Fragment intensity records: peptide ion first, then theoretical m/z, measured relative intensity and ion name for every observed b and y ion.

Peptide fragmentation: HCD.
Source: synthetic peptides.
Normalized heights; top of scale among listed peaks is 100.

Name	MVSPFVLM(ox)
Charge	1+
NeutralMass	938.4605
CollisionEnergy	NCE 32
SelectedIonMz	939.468
| mz | intensity | assignment |
| ----- | ----- | ----- |
| 166.053 | 64 | y1+ |
| 231.116 | 11 | b2+ |
| 279.137 | 77 | y2+ |
| 318.148 | 25 | b3+ |
| 378.206 | 20 | y3+ |
| 415.201 | 13 | b4+ |
| 525.274 | 6 | y4+ |
| 562.269 | 66 | b5+ |
| 622.327 | 100 | y5+ |
| 661.338 | 40 | b6+ |
| 709.359 | 20 | y6+ |
| 774.422 | 13 | b7+ |

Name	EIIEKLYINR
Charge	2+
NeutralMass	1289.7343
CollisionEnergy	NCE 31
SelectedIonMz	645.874
| mz | intensity | assignment |
| ----- | ----- | ----- |
| 175.119 | 14 | y1+ |
| 243.134 | 65 | b2+ |
| 289.162 | 12 | y2+ |
| 356.218 | 15 | b3+ |
| 402.246 | 19 | y3+ |
| 403.748 | 23 | y6++ |
| 468.269 | 15 | y7++ |
| 485.261 | 8 | b4+ |
| 524.811 | 56 | y8++ |
| 565.309 | 71 | y4+ |
| 581.353 | 12 | y9++ |
| 613.356 | 3 | b5+ |
| 678.393 | 100 | y5+ |
| 726.440 | 9 | b6+ |
| 806.488 | 73 | y6+ |
| 889.503 | 3 | b7+ |
| 935.531 | 85 | y7+ |
| 1048.615 | 53 | y8+ |

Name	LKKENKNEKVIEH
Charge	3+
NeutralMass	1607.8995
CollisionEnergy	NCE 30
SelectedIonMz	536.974
| mz | intensity | assignment |
| ----- | ----- | ----- |
| 156.077 | 47 | y1+ |
| 242.186 | 17 | b2+ |
| 285.119 | 10 | y2+ |
| 398.203 | 7 | y3+ |
| 428.256 | 3 | b7++ |
| 434.730 | 3 | y7++ |
| 492.777 | 3 | b8++ |
| 497.272 | 10 | y4+ |
| 555.799 | 10 | y9++ |
| 556.825 | 7 | b9++ |
| 606.359 | 7 | b10++ |
| 620.320 | 17 | y10++ |
| 625.367 | 7 | y5+ |
| 662.901 | 3 | b11++ |
| 684.367 | 100 | y11++ |
| 727.422 | 23 | b12++ |
| 748.415 | 13 | y12++ |
| 754.409 | 7 | y6+ |
| 868.452 | 3 | y7+ |

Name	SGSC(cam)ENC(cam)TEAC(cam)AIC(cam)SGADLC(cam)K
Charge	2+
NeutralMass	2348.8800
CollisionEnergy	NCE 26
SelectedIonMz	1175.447
| mz | intensity | assignment |
| ----- | ----- | ----- |
| 147.113 | 4 | y1+ |
| 307.143 | 24 | y2+ |
| 420.228 | 18 | y3+ |
| 521.166 | 11 | b5+ |
| 535.254 | 20 | y4+ |
| 606.292 | 3 | y5+ |
| 635.209 | 13 | b6+ |
| 663.313 | 21 | y6+ |
| 750.345 | 38 | y7+ |
| 795.240 | 12 | b7+ |
| 896.287 | 5 | b8+ |
| 910.376 | 100 | y8+ |
| 1023.460 | 44 | y9+ |
| 1025.330 | 22 | b9+ |
| 1094.497 | 42 | y10+ |
| 1096.367 | 17 | b10+ |
| 1103.421 | 6 | y19++ |
| 1254.528 | 40 | y11+ |
| 1256.398 | 13 | b11+ |
| 1325.565 | 43 | y12+ |
| 1327.435 | 12 | b12+ |
| 1440.519 | 15 | b13+ |
| 1454.607 | 14 | y13+ |
| 1555.655 | 11 | y14+ |

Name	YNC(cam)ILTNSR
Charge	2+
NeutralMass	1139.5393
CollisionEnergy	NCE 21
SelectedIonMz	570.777
| mz | intensity | assignment |
| ----- | ----- | ----- |
| 175.119 | 2 | y1+ |
| 262.151 | 7 | y2+ |
| 278.114 | 49 | b2+ |
| 376.194 | 15 | y3+ |
| 432.224 | 34 | y7++ |
| 438.144 | 44 | b3+ |
| 477.242 | 58 | y4+ |
| 489.245 | 18 | y8++ |
| 551.228 | 21 | b4+ |
| 590.326 | 100 | y5+ |
| 664.312 | 10 | b5+ |
| 703.410 | 43 | y6+ |
| 765.360 | 2 | b6+ |
| 863.440 | 61 | y7+ |
| 977.483 | 6 | y8+ |

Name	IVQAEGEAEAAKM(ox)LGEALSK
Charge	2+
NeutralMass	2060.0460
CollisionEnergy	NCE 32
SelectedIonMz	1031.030
| mz | intensity | assignment |
| ----- | ----- | ----- |
| 147.113 | 14 | y1+ |
| 213.160 | 43 | b2+ |
| 234.145 | 71 | y2+ |
| 341.218 | 100 | b3+ |
| 347.229 | 36 | y3+ |
| 412.255 | 50 | b4+ |
| 418.266 | 43 | y4+ |
| 541.298 | 36 | b5+ |
| 604.330 | 36 | y6+ |
| 717.414 | 21 | y7+ |
| 727.362 | 29 | b7+ |
| 760.885 | 29 | y15++ |
| 798.399 | 21 | b8+ |
| 825.406 | 21 | y16++ |
| 857.919 | 14 | b17++ |
| 860.925 | 29 | y17++ |
| 864.450 | 29 | y8+ |
| 924.954 | 79 | y18++ |
| 927.442 | 21 | b9+ |
| 974.488 | 29 | y19++ |
| 992.544 | 21 | y9+ |
| 998.479 | 21 | b10+ |
| 1063.582 | 36 | y10+ |
| 1069.516 | 14 | b11+ |
| 1134.619 | 36 | y11+ |
| 1263.661 | 36 | y12+ |
| 1334.698 | 43 | y13+ |
| 1457.730 | 14 | b14+ |
| 1463.741 | 7 | y14+ |
| 1520.762 | 43 | y15+ |
| 1649.805 | 7 | y16+ |
| 1720.842 | 7 | y17+ |

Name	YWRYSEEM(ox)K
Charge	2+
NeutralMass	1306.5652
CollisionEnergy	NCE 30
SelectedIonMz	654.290
| mz | intensity | assignment |
| ----- | ----- | ----- |
| 147.113 | 26 | y1+ |
| 294.148 | 39 | y2+ |
| 350.150 | 5 | b2+ |
| 423.191 | 8 | y3+ |
| 479.719 | 3 | y7++ |
| 506.251 | 12 | b3+ |
| 507.719 | 4 | b7++ |
| 572.758 | 3 | y8++ |
| 639.265 | 3 | y5+ |
| 756.346 | 3 | b5+ |
| 802.329 | 4 | y6+ |
| 885.389 | 44 | b6+ |
| 958.430 | 3 | y7+ |
| 1014.432 | 100 | b7+ |
| 1144.509 | 3 | y8+ |
| 1161.467 | 18 | b8+ |

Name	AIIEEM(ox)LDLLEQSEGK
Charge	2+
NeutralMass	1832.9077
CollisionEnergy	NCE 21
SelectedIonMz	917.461
| mz | intensity | assignment |
| ----- | ----- | ----- |
| 147.113 | 5 | y1+ |
| 185.128 | 28 | b2+ |
| 204.134 | 32 | y2+ |
| 298.213 | 27 | b3+ |
| 333.177 | 16 | y3+ |
| 420.209 | 49 | y4+ |
| 427.255 | 26 | b4+ |
| 548.267 | 41 | y5+ |
| 556.298 | 21 | b5+ |
| 639.816 | 3 | y11++ |
| 677.310 | 85 | y6+ |
| 703.333 | 30 | b6+ |
| 704.337 | 15 | y12++ |
| 768.859 | 23 | y13++ |
| 790.394 | 52 | y7+ |
| 816.417 | 42 | b7+ |
| 825.401 | 100 | y14++ |
| 881.943 | 3 | y15++ |
| 903.478 | 31 | y8+ |
| 931.444 | 29 | b8+ |
| 1018.505 | 64 | y9+ |
| 1044.528 | 39 | b9+ |
| 1131.589 | 32 | y10+ |
| 1157.612 | 34 | b10+ |
| 1278.625 | 32 | y11+ |
| 1286.655 | 17 | b11+ |
| 1407.667 | 36 | y12+ |
| 1414.713 | 14 | b12+ |
| 1501.745 | 5 | b13+ |
| 1536.710 | 31 | y13+ |
| 1630.788 | 5 | b14+ |
| 1649.794 | 8 | y14+ |
| 1687.809 | 1 | b15+ |

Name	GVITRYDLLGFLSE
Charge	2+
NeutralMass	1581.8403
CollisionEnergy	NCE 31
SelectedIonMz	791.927
| mz | intensity | assignment |
| ----- | ----- | ----- |
| 148.060 | 26 | y1+ |
| 157.097 | 2 | b2+ |
| 235.092 | 100 | y2+ |
| 270.181 | 2 | b3+ |
| 348.177 | 23 | y3+ |
| 371.229 | 2 | b4+ |
| 459.756 | 2 | b8++ |
| 495.245 | 2 | y4+ |
| 516.298 | 3 | b9++ |
| 527.330 | 7 | b5+ |
| 544.809 | 14 | b10++ |
| 552.266 | 5 | y5+ |
| 618.343 | 7 | b11++ |
| 665.350 | 4 | y6+ |
| 690.393 | 3 | b6+ |
| 805.420 | 22 | b7+ |
| 918.504 | 28 | b8+ |
| 1031.588 | 50 | b9+ |
| 1088.610 | 71 | b10+ |
| 1212.626 | 1 | y10+ |
| 1235.678 | 81 | b11+ |
| 1313.674 | 5 | y11+ |
| 1348.762 | 29 | b12+ |
| 1426.758 | 1 | y12+ |
| 1435.794 | 2 | b13+ |

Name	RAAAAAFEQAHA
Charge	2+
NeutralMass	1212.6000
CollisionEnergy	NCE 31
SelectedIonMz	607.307
| mz | intensity | assignment |
| ----- | ----- | ----- |
| 227.114 | 81 | y2+ |
| 228.146 | 6 | b2+ |
| 298.151 | 16 | y3+ |
| 394.706 | 14 | b8++ |
| 458.735 | 18 | b9++ |
| 494.254 | 6 | b10++ |
| 512.294 | 10 | b6+ |
| 555.252 | 5 | y5+ |
| 562.783 | 42 | b11++ |
| 659.362 | 14 | b7+ |
| 788.405 | 19 | b8+ |
| 916.464 | 31 | b9+ |
| 987.501 | 100 | b10+ |

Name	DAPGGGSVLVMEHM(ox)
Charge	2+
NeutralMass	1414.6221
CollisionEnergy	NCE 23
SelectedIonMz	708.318
| mz | intensity | assignment |
| ----- | ----- | ----- |
| 563.195 | 4 | y4+ |
| 615.286 | 100 | y12++ |
| 650.805 | 1 | y13++ |
| 662.264 | 3 | y5+ |
| 775.348 | 4 | y6+ |
| 874.416 | 1 | y7+ |
| 1018.470 | 1 | y9+ |
| 1132.513 | 2 | y11+ |

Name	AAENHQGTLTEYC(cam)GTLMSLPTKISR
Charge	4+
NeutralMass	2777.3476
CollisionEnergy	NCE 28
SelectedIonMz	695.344
| mz | intensity | assignment |
| ----- | ----- | ----- |
| 175.119 | 12 | y1+ |
| 351.219 | 12 | y6++ |
| 512.246 | 12 | b10++ |
| 516.797 | 25 | y9++ |
| 573.339 | 25 | y10++ |
| 623.863 | 12 | y11++ |
| 652.374 | 75 | y12++ |
| 701.430 | 75 | y6+ |
| 732.389 | 100 | y13++ |
| 809.354 | 38 | b8+ |
| 813.921 | 75 | y14++ |
| 878.442 | 38 | y15++ |
| 879.432 | 12 | y23+++ |
| 901.547 | 38 | y8+ |
| 922.438 | 38 | b9+ |
| 928.966 | 38 | y16++ |
| 985.508 | 25 | y17++ |
| 1032.587 | 25 | y9+ |
| 1152.528 | 25 | b11+ |

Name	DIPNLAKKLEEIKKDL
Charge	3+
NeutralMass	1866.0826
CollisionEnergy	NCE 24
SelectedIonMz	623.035
| mz | intensity | assignment |
| ----- | ----- | ----- |
| 229.118 | 16 | b2+ |
| 622.385 | 16 | y10++ |
| 771.467 | 11 | y13++ |
| 819.993 | 100 | y14++ |

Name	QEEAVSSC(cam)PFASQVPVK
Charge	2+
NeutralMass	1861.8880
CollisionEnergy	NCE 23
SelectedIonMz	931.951
| mz | intensity | assignment |
| ----- | ----- | ----- |
| 147.113 | 3 | y1+ |
| 258.108 | 9 | b2+ |
| 343.234 | 50 | y3+ |
| 387.151 | 10 | b3+ |
| 442.302 | 6 | y4+ |
| 458.188 | 16 | b4+ |
| 557.257 | 25 | b5+ |
| 570.361 | 3 | y5+ |
| 644.289 | 8 | b6+ |
| 657.393 | 14 | y6+ |
| 703.361 | 3 | y13++ |
| 728.430 | 6 | y7+ |
| 731.321 | 3 | b7+ |
| 803.401 | 3 | y15++ |
| 891.351 | 9 | b8+ |
| 972.551 | 58 | y9+ |
| 1132.582 | 25 | y10+ |
| 1206.510 | 3 | b11+ |
| 1219.614 | 32 | y11+ |
| 1306.646 | 100 | y12+ |
| 1405.714 | 17 | y13+ |
| 1476.752 | 12 | y14+ |
| 1520.669 | 17 | b14+ |
| 1605.794 | 8 | y15+ |